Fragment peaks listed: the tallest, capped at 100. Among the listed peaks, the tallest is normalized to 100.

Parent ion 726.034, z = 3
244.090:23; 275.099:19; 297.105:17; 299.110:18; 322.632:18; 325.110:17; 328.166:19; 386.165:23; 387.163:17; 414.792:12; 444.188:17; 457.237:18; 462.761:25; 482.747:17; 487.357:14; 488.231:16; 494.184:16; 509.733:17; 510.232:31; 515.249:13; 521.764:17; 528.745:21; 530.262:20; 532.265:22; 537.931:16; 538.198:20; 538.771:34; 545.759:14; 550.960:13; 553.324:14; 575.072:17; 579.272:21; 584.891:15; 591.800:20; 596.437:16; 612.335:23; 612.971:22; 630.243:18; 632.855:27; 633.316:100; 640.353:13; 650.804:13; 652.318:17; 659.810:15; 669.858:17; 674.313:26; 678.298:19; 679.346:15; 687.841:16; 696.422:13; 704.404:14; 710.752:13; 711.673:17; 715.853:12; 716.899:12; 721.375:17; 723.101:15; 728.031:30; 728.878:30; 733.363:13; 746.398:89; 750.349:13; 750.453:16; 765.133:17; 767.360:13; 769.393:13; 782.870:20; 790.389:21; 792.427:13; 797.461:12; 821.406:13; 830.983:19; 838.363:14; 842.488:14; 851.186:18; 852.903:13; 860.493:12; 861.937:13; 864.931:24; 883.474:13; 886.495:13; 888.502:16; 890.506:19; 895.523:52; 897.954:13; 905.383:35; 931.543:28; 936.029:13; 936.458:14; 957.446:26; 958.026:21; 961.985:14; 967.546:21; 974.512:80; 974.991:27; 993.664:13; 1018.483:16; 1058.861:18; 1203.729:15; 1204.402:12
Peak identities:
y4: 532.27
y5 +T: 633.32
y6 +I: 746.40
y8 +DI: 974.51
b9: 905.38
b10 +L: 1018.48
y4-NH3: 515.25
Match: TLSGSDQTDLAIDIITDIER
Confidence: probable, 90%
PTMs: none
Molecular formula: C91H154N24O37
Calculated monoisotopic mass: 2175.0907 Da
Matched intensity: 18%
Precursor neutral mass: 2175.080 Da
Residues whose order the peaks leave open: T1-D9, A11-I12, D13-I14, D17-R20

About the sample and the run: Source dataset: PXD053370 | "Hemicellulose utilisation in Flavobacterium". The sample analysed here came from Flavobacterium sp. F52. Proteins were proteolysed with trypsin. The peptides were measured on Orbitrap Fusion.